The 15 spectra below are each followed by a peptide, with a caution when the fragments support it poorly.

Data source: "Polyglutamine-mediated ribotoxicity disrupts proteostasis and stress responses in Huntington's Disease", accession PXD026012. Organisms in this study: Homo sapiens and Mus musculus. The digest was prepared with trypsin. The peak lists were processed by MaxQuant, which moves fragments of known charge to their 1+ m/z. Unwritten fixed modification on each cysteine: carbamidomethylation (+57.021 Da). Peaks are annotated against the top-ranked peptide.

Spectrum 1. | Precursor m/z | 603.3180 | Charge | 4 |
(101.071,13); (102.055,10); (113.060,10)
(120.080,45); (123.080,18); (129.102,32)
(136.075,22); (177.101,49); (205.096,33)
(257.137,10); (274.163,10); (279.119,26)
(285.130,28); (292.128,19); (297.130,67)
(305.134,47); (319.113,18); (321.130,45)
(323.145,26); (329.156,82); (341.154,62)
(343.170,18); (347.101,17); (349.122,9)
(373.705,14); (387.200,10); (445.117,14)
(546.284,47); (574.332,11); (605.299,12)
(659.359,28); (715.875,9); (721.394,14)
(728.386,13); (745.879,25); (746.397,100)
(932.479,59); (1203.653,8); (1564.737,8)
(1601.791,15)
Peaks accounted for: b10++ = 546.284; imm(F) = 120.080; y1-H2O = 129.102; y15++ = 745.879; imm(Y) = 136.075; y16-NH3 = 1601.791; b6 = 721.394; imm(Q) = 101.071; b5 = 574.332; imm(E) = 102.055
Peptide call: KFNALFAQGNYSEAAKVAANAPK
Confidence: 60%

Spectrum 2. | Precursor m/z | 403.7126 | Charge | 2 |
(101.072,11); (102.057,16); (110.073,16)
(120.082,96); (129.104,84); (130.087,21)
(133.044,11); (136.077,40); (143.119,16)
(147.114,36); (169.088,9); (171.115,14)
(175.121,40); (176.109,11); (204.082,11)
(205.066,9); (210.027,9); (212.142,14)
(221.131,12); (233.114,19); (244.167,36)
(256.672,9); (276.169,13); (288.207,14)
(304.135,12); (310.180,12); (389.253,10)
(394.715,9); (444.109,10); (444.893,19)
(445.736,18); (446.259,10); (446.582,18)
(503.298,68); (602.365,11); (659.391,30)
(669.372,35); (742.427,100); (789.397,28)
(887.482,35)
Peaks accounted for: y4 = 503.298; y1 = 175.121; y6 = 659.391; y2 = 276.169; b3 = 304.135; y5 = 602.365; y3 = 389.253; b2 = 205.066; parent-H2O++ = 394.715
Peptide call: M(+15.99)GVNLTR
Confidence: 99%
Cleavages seen: 6 of 6

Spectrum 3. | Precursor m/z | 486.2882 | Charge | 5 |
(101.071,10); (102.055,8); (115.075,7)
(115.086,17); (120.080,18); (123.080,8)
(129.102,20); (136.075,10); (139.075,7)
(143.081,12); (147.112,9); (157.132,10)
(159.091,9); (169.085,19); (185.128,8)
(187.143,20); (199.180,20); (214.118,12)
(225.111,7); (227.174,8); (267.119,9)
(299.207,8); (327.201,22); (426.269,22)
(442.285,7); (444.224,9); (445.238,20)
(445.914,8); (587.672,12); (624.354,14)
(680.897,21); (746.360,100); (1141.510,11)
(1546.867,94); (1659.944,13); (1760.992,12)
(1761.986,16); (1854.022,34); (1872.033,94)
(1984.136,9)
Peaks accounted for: y15-NH3 = 1872.033; y12 = 1546.867; b4 = 327.201; b5 = 426.269; y11++ = 680.897; y1-H2O = 129.102; a2 = 115.086; y14 13C = 1761.986; y13 = 1659.944; b2 = 143.081; y14+++ = 587.672; y14 = 1760.992; b3 = 214.118; imm(Q) = 101.071; int. AL-CO = 157.132; imm(Y) = 136.075; y16-H2O = 1984.136; y1 = 147.112; imm(W) = 159.091; imm(E) = 102.055; a4 = 299.207; int. AL = 185.128; y7++ = 442.285
Peptide call: AAALVLQTIWGYKELRKPLEK
Confidence: 99%
Cleavages seen: 10 of 20

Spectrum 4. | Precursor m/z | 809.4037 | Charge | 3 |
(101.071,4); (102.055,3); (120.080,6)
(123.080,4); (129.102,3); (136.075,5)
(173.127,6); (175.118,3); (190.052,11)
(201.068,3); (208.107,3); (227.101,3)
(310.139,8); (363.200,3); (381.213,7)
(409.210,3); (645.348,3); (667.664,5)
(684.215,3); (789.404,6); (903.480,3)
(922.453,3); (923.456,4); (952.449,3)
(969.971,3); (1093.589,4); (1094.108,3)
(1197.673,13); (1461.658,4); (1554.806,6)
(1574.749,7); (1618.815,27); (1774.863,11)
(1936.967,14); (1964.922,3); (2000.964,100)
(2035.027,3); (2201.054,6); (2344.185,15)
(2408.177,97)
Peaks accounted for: y17 = 2000.964; y17-CH4SO = 1936.967; y15 = 1774.863; b3-NH3 = 310.139; y13 = 1574.749; y19 = 2201.054; imm(Y) = 136.075; a1 = 101.071; y7-NH3 = 923.456; y7-H2O = 922.453; imm(E) = 102.055; b2-H2O = 208.107; y16++ = 952.449; b4-NH3 = 409.210; y1 = 175.118
Peptide call: QPTVPESLADYITAAYVEM(+15.99)RR
Confidence: 90%
Cleavages seen: 6 of 20
Taxon: Mus musculus

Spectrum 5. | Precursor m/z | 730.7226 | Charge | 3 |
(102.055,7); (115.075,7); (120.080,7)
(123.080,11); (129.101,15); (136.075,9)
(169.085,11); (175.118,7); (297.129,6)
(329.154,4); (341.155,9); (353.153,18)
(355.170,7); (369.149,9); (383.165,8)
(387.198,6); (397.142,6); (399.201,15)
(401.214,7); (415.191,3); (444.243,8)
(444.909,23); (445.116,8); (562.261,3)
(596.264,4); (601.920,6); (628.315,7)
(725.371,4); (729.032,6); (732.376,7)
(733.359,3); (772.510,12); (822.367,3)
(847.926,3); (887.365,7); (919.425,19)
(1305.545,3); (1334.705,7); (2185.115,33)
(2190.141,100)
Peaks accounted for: parent = 2190.141; y7 = 772.510; b2-NH3++ = 120.080; imm(E) = 102.055; y1 = 175.118; b10++ = 596.264; b11 = 1305.545
Peptide call: RVTFEADENENITVVKGIR
Confidence: 60%

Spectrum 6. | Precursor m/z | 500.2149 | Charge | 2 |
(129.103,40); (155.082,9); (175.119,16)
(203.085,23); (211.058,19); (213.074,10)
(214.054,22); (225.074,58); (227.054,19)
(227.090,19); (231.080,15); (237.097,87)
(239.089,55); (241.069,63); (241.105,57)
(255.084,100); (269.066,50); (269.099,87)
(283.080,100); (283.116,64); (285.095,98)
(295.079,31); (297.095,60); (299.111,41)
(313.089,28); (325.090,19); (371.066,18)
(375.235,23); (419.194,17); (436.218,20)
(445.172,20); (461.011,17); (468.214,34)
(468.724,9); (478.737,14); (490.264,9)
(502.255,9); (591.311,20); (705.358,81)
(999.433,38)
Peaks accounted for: y6 = 705.358; parent = 999.433; parent-CH4SO++ = 468.214; b2 = 295.079; y3 = 375.235; y5 = 591.311; y1 = 175.119; b2-CH4SO = 231.080; y4 = 490.264
Peptide call: M(+15.99)M(+15.99)NTDLSR
Confidence: 90%
Cleavages seen: 5 of 7
Taxon: Mus musculus

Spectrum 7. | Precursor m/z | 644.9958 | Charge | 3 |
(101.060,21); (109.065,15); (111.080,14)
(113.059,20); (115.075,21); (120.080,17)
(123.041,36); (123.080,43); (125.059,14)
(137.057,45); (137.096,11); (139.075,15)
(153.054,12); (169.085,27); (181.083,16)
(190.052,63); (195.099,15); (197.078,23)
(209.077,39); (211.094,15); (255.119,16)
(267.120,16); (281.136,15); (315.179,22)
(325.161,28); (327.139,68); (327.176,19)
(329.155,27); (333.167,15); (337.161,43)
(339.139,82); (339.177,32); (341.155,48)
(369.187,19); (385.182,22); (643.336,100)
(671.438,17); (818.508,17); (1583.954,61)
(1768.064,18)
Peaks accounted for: b1 = 190.052; imm(F) = 120.080; y7 = 818.508; y6 = 671.438
Peptide call: (+42.01)-M(+15.99)DPLQEANGTFALNLLK
Confidence: 60%

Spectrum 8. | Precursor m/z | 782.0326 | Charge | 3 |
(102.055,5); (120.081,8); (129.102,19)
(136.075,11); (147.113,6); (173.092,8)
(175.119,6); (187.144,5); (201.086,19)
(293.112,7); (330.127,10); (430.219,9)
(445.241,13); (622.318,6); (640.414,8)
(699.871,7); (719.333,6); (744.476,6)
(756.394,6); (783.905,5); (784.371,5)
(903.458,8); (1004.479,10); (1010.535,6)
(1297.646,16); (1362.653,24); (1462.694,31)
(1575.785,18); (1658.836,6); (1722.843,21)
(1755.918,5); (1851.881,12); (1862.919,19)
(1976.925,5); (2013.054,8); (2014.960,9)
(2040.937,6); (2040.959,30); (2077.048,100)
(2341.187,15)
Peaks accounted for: y13 = 1462.694; y15 = 1722.843; b2 = 201.086; y14 = 1575.785; y12-CH4SO = 1297.646; y16 = 1851.881; imm(Y) = 136.075; b3 = 330.127; y17 = 2014.960; a2 = 173.092; imm(F) = 120.081; y1 = 175.119; imm(E) = 102.055
Peptide call: AEEYEFLTPM(+15.99)EEAPKGM(+15.99)LAR
Confidence: 90%
Cleavages seen: 7 of 19
Taxon: Mus musculus

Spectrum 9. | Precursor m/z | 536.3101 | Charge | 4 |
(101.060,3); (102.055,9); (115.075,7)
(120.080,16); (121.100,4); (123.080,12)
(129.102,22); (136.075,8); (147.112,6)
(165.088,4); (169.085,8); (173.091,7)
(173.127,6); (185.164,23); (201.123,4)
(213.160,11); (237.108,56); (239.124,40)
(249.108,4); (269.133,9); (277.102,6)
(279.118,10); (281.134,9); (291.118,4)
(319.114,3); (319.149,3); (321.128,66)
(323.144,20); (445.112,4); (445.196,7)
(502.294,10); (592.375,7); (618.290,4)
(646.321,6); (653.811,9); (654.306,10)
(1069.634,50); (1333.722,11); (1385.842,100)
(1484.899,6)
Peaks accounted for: y12 = 1385.842; a2 = 185.164; y1-H2O = 129.102; imm(F) = 120.080; b2 = 213.160; imm(E) = 102.055; y5 = 592.375; y1 = 147.112; y13 = 1484.899
Peptide call: VLEDNSVPQVKDIIFAVKK
Confidence: 90%
Cleavages seen: 5 of 18
Taxon: Mus musculus

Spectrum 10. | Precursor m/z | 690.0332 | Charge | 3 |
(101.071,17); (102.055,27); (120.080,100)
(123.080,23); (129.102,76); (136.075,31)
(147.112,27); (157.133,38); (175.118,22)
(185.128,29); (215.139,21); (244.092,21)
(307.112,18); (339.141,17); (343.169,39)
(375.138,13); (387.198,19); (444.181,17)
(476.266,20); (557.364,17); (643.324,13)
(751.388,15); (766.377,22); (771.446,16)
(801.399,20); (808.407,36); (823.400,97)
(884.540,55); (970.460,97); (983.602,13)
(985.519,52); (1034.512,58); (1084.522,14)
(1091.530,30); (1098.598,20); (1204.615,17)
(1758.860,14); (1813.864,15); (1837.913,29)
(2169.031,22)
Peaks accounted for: imm(F) = 120.080; y8 = 970.460; y7 = 823.400; b10 = 985.519; a2 = 157.133; imm(Y) = 136.075; b2 = 185.128; imm(E) = 102.055; y6 = 766.377; y1 = 175.118; b11 = 1098.598; b13-NH3++ = 643.324
Peptide call: ALANSKTVAEIFGNSNYLR
Confidence: 90%
Cleavages seen: 6 of 18
Taxon: Mus musculus

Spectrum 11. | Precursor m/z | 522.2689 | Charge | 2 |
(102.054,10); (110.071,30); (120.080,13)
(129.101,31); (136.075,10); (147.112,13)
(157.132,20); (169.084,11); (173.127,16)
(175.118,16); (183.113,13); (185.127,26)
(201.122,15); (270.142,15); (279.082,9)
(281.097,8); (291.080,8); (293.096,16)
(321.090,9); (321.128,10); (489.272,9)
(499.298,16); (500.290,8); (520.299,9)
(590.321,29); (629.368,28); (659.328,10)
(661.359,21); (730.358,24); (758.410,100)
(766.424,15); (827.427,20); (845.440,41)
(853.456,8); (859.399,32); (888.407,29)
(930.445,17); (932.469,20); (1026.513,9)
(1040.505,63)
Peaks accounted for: y7 = 859.399; b2 = 185.127; y6 = 730.358; a2 = 157.132; y8 = 930.445; y4 = 499.298; y1 = 175.118; y5 = 659.328; imm(E) = 102.054
Peptide call: IAEACPNIR
Confidence: 99%
Cleavages seen: 6 of 8
Taxon: Mus musculus

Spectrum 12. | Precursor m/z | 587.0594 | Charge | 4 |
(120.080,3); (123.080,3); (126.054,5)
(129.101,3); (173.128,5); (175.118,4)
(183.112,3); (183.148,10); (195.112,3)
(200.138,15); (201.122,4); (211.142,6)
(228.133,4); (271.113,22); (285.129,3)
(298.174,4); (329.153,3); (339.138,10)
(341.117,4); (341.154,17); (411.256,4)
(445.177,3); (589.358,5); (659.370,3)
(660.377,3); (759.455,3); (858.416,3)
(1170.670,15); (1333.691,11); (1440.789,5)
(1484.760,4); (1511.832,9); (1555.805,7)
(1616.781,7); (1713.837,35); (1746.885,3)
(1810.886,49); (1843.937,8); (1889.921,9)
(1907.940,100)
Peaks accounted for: y17 = 1907.940; y16 = 1810.886; y15 = 1713.837; a2 = 200.138; int. LP-CO = 183.148; y17-H2O = 1889.921; y17-CH4SO = 1843.937; y14 = 1616.781; int. LP = 211.142; b2 = 228.133; y1 = 175.118; int. PP = 195.112; y16-CH4SO = 1746.885
Peptide call: NLPLPPPPPPRGGDLM(+15.99)AYDRR
Confidence: 90%
Cleavages seen: 6 of 20

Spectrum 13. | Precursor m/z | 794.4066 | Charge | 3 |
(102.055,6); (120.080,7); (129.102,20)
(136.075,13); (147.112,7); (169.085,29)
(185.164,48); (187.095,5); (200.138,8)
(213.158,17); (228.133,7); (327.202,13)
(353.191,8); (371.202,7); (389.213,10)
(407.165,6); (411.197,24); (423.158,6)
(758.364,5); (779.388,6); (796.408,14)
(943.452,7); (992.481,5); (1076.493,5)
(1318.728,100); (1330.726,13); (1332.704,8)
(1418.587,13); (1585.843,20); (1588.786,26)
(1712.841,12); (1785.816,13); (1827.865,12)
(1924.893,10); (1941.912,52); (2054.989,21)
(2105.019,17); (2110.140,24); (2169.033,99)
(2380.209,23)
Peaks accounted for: y20 = 2169.033; y18 = 1941.912; a2 = 185.164; y19 = 2054.989; y1-H2O = 129.102; b2 = 213.158; b3 = 327.202; y17 = 1827.865; y16 = 1712.841; y18-NH3 = 1924.893; int. IN-CO = 200.138; int. IN = 228.133; y1 = 147.112; imm(F) = 120.080; imm(E) = 102.055; y7 = 779.388
Peptide call: VINLNDNTFTEKGGVAM(+15.99)AETLK
Confidence: 90%
Cleavages seen: 7 of 21
Taxon: Mus musculus

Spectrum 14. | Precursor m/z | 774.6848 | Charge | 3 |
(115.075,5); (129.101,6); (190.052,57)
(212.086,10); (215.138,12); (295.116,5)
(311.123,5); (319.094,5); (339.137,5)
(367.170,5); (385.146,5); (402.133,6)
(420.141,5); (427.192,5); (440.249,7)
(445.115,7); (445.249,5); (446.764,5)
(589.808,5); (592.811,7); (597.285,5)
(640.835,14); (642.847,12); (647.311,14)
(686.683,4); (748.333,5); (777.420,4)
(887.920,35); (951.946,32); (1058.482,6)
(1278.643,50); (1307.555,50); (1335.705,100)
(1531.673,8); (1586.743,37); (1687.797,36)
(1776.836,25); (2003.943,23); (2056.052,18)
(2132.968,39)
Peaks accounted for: b1 = 190.052; y20 = 2132.968; y15 = 1586.743; y16 = 1687.797; y17++ = 887.920; y18++ = 951.946; y19 = 2003.943; y11++ = 592.811; y8++ = 440.249; y20-NH3++ = 1058.482; b3-H2O = 402.133; b2 = 319.094; b3 = 420.141
Peptide call: (+42.01)-M(+15.99)ETQSTGTEDGFTPVTHRGGR
Confidence: 90%
Cleavages seen: 8 of 20
Taxon: Mus musculus

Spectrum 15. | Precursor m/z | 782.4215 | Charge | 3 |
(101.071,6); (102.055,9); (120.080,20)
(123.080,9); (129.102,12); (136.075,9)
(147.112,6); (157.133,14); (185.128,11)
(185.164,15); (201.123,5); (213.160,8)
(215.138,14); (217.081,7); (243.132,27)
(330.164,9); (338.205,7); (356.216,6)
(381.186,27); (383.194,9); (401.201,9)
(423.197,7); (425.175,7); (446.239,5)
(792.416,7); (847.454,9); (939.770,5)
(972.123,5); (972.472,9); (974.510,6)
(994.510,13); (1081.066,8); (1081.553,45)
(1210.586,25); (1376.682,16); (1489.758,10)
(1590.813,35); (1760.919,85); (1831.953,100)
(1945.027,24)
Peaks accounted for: y16 = 1831.953; y15 = 1760.919; y13 = 1590.813; int. EI = 243.132; y17 = 1945.027; y11 = 1376.682; a2 = 157.133; int. IT = 215.138; b2 = 185.128; y12 = 1489.758; imm(E) = 102.055; b4 = 401.201; int. LSE = 330.164; b4-H2O = 383.194; imm(Y) = 136.075; y19++ = 1081.066; int. SE = 217.081; imm(Q) = 101.071; int. LS = 201.123
Peptide call: ALSEIAGITLPYDTLDQVRNR
Confidence: 90%
Cleavages seen: 7 of 20
Taxon: Mus musculus